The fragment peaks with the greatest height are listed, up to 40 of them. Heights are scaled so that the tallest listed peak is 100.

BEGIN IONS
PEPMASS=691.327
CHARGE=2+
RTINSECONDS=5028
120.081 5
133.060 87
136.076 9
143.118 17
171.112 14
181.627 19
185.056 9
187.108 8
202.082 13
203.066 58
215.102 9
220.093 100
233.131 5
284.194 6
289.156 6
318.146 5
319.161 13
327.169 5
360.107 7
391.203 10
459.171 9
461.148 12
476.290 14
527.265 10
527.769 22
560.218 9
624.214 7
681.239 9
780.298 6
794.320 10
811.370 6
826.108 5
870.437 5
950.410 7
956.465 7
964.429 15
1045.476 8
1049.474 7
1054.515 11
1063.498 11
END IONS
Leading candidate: GILGYTDEDVVSN
Conf.: high, 99%
Modifications: none
Molecular formula: C59H92N14O24
Monoisotopic mass: 1380.6409 Da
Share of listed intensity explained: 65%
Bonds covered: 6 of 12
Observed mass: 1380.639 Da
Order not fixed by the main ion series: G1-I2, G4-D9
Peak assignments:
| m/z | ion |
|---|---|
| 133.060 | y1 |
| 220.093 | y2 |
| 319.161 | y3 |
| 171.112 | b2 |
| 284.194 | b3 |
| 964.429 | b9 |
| 1063.498 | b10 |
| 202.082 | y2-H2O |
| 203.066 | y2-NH3 |
| 1045.476 | b10-H2O |
| 143.118 | a2 |
| 187.108 | internal VS |
| 215.102 | internal DV |
| 459.171 | internal DEDV |
| 461.148 | internal TDED |
| 136.076 | imm. Y |

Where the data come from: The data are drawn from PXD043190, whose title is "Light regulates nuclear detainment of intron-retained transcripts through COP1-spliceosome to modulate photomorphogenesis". The sample is from Arabidopsis thaliana. The sample: genotype: DCS1 overexpression (YFP tag); treatment: immunoprecipitation bait DCS1 (YFP tag). The proteins had been digested by trypsin. MS instrument: Orbitrap Fusion | fragmentation: HCD.